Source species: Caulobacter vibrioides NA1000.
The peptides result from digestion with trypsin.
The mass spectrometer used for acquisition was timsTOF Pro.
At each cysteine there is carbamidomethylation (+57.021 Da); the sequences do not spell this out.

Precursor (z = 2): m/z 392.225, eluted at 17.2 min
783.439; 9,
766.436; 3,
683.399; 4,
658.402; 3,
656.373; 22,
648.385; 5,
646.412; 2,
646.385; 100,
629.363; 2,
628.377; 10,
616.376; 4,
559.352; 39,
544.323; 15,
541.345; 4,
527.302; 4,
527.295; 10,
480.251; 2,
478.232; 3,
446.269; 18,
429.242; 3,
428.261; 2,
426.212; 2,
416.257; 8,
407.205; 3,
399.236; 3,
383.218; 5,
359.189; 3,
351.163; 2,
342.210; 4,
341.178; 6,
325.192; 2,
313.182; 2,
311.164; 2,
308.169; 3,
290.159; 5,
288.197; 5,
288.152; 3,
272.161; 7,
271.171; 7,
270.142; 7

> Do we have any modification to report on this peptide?
No modification to report.

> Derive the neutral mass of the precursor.
The expression (m/z − 1.00728) × 2 evaluates to 782.435 Da.

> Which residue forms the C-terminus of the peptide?
R = arginine.

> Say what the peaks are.
- 446.269: y(4)
- 559.352: y(5)
- 646.385: y(6)
- 271.171: y(2)-NH3
- 342.210: y(3)-NH3
- 428.261: y(4)-H2O
- 429.242: y(4)-NH3
- 541.345: y(5)-H2O
- 628.377: y(6)-H2O
- 629.363: y(6)-NH3
- 407.205: b(4)-H2O
- 478.232: b(5)-H2O
- 383.218: p-H2O++
- 272.161: LSA internal
- 359.189: SLSA internal

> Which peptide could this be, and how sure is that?
HSLSALR
Posterior probability: 0.98
Competing matches: n/a